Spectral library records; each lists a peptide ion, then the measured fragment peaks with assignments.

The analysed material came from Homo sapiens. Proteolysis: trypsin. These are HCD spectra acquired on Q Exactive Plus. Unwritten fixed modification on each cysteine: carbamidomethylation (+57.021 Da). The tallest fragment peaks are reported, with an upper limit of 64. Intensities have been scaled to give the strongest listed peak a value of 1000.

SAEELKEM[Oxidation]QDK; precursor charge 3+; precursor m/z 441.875
97.730; 114
101.071; 40 Q immonium
102.055; 207 E immonium
110.071; 120
112.087; 38
129.102; 714 y1-H2O
130.050; 38
130.087; 85 y1-NH3
131.082; 1000 a2
136.076; 61
143.082; 36
147.113; 196 y1
158.964; 141
159.077; 506 b2
159.112; 32
169.098; 33
173.092; 45 AE-CO internal
175.119; 152
185.165; 35
197.129; 33
201.087; 38 AE internal
201.123; 47
212.103; 66
235.117; 36
246.127; 36
259.091; 133 EE internal
262.138; 39 y2
310.679; 50
311.178; 67
313.149; 116
348.699; 62
349.186; 264
383.713; 39
397.688; 58 y6++
426.237; 60
433.707; 39
436.566; 53
454.229; 115 y7++
468.739; 39
509.749; 60 y8-H2O++
537.233; 36 y4
540.282; 36
542.268; 169
547.778; 38
551.270; 40 y9-CH4SO++
574.269; 296 y9-H2O++
583.268; 140 y9++
583.774; 145 y9++ isotope
586.791; 39 y10-CH4SO++
588.301; 45
618.789; 40 y10++
657.386; 39
666.271; 131 y5
730.367; 55 y6-CH4SO
794.361; 45 y6
843.452; 40 y7-CH4SO
Certainty: 0.99

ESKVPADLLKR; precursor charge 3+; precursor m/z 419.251
87.100; 74
88.039; 67 D immonium
102.055; 136 a1
104.053; 24
110.071; 342
116.070; 78
120.081; 1000
127.086; 97
129.102; 690
130.086; 107
132.080; 41
136.076; 151
141.102; 32
143.081; 43
143.117; 28
147.112; 159
149.023; 162
159.091; 48
159.113; 35
161.092; 42
170.061; 26
175.118; 338 y1
177.102; 93
185.165; 79
189.086; 45 a2
199.180; 75
201.123; 28
205.097; 163
223.107; 29
226.117; 26
228.133; 110
253.093; 39
265.194; 105 y4++
276.133; 28
284.122; 28 PAD internal
303.213; 139 y2
361.677; 28
371.237; 25
387.272; 32
400.229; 91
406.752; 200 y7++
413.246; 92 precursor-H2O+++
414.758; 29
416.297; 251 y3
426.234; 196 b4-H2O
431.709; 25
444.244; 33 b4
448.239; 45
456.281; 30 y8++
497.285; 64
518.309; 31
529.382; 30 y4
544.294; 73
561.323; 30
584.283; 33
610.288; 46
632.357; 81
644.405; 93 y5
689.378; 226
709.348; 44 b7-H2O
715.435; 42
723.362; 28
731.914; 43
812.486; 32
Certainty: 0.99